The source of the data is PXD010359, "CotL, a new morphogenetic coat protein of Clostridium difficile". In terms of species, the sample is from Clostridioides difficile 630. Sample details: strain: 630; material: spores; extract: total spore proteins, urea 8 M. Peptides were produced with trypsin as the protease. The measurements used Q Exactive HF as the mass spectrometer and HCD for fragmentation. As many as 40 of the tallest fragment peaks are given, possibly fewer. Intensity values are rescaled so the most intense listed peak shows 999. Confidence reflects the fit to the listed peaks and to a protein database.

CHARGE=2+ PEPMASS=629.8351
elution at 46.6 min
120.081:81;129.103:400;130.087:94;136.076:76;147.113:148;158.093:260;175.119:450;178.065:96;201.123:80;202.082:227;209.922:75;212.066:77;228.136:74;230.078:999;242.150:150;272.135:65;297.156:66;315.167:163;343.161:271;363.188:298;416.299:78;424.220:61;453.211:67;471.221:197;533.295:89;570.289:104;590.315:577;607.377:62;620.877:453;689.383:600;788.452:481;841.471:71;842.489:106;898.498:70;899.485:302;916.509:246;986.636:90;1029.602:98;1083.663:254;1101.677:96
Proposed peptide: (+57.02)-GDIQVVGGISEK
Confidence in the match: 0.60
Lower-ranked matches: GD(+57.02)IQVVGGISEK (confidence 0.10)
The doubt is over which residue is modified.
Peak identities, assuming the first:
147.11	y1
363.19	y3
533.30	y5
590.32	y6
689.38	y7
788.45	y8
916.51	y9
1029.60	y10
230.08	b2
343.16	b3
471.22	b4
570.29	b5
129.10	y1-H2O
130.09	y1-NH3
898.50	y9-H2O
899.49	y9-NH3
212.07	b2-H2O
453.21	b4-H2O
202.08	a2
315.17	a3
201.12	IS internal
228.14	QV internal
242.15	IQ internal